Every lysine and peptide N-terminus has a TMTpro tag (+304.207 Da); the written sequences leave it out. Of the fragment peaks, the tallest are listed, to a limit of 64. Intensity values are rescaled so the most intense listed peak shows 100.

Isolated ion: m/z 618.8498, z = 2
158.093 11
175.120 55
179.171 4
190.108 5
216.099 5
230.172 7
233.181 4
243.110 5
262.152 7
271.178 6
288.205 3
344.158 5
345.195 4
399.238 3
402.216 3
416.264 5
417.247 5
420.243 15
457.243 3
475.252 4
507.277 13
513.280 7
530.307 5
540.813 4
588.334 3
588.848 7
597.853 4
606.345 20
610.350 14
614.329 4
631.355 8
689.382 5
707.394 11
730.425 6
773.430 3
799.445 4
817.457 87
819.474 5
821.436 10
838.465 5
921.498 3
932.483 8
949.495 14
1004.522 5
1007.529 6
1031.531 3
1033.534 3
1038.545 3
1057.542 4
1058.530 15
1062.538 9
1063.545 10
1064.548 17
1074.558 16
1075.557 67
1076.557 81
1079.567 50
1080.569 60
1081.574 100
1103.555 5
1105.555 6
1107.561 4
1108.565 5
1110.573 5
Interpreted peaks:
175.120,y1
288.205,y2
416.264,y3
530.307,y4
631.355,y5
730.425,y6
817.457,y7
420.243,b1
507.277,b2
606.345,b3
707.394,b4
821.436,b5
949.495,b6
158.093,y1-NH3
271.178,y2-NH3
399.238,y3-NH3
513.280,y4-NH3
614.329,y5-NH3
799.445,y7-H2O
588.334,b3-H2O
689.382,b4-H2O
921.498,a6
344.158,internal TNQ
457.243,internal TNQI
Possible peptides: {"DSVTNQIR": "confident, 99%"}
Mods: only the fixed ones | Formula: C45[13C]7H90N14[15N]2O18 | Calculated mass: 1235.6795 Da | Explained intensity: 35% | Backbone bonds with an ion: 7 of 7 | Source protein: Receptor-type tyrosine-protein phosphatase zeta (Ptprz1, B9EKR1) | Position in protein: 448-455 | Species: Mus musculus | Measured neutral mass: 1235.685 Da

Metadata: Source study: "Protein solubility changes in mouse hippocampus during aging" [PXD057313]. Material from Mus musculus was analysed. Experimental condition: run type: fraction series; material: hippocampus; fraction: 27. Digestion protease: trypsin. Spectra were acquired by HCD fragmentation; the instrument was Orbitrap Exploris 480.